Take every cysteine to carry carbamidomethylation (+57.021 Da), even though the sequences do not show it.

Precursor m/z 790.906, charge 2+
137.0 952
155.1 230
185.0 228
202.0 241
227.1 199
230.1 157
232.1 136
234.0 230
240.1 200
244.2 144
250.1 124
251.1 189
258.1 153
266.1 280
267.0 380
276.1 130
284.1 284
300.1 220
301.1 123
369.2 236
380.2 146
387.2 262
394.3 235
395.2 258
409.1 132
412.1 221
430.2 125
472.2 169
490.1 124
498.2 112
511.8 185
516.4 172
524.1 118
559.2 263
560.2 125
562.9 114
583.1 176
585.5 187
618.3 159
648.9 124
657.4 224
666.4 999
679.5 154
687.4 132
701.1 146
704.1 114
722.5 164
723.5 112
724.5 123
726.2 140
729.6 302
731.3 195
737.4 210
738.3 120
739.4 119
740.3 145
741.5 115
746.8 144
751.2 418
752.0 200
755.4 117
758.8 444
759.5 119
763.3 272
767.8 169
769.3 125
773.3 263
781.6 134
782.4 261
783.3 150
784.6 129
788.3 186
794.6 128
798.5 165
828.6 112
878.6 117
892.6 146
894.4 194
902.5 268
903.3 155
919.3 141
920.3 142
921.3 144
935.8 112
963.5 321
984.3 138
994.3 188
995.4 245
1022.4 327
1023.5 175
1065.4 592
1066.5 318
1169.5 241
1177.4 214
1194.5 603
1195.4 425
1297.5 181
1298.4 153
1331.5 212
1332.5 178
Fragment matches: {"y1-18": 137.0, "y1": 155.1, "b2-18": 232.1, "b2": 250.1, "y2-18": 266.1, "y2": 284.1, "b3-18": 369.2, "b3": 387.2, "y3-17 or y6(2+)": 395.2, "y3": 412.1, "b4-18": 498.2, "b4": 516.4, "y4": 559.2, "y4 13C": 560.2, "y10(2+)": 666.4, "y5": 687.4, "y6": 788.3, "b7": 894.4, "y7": 902.5, "y7 13C": 903.3, "b8": 1022.4, "b8 13C": 1023.5, "y8": 1065.4, "y8 13C": 1066.5, "b9": 1169.5, "y9-17": 1177.4, "y9": 1194.5, "y9 13C": 1195.4, "b10": 1297.5, "b10 13C": 1298.4, "y10": 1331.5, "y10 13C": 1332.5}
Assignment: K[Label:13C(6)15N(2)]LHEYNTQFQEK[Label:13C(6)15N(2)]
Confidence: very strong, 99%
Calculated monoisotopic mass: 1579.7966 Da
Share of listed intensity explained: 43%
Species: Homo sapiens
Observed mass: 1579.797 Da
Order not fixed by the main ion series: K1-L2

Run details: The origin of the sample is Homo sapiens. Analysis was carried out on Orbitrap Fusion. Fragments were measured at unit resolution, so match them within 0.5 m/z.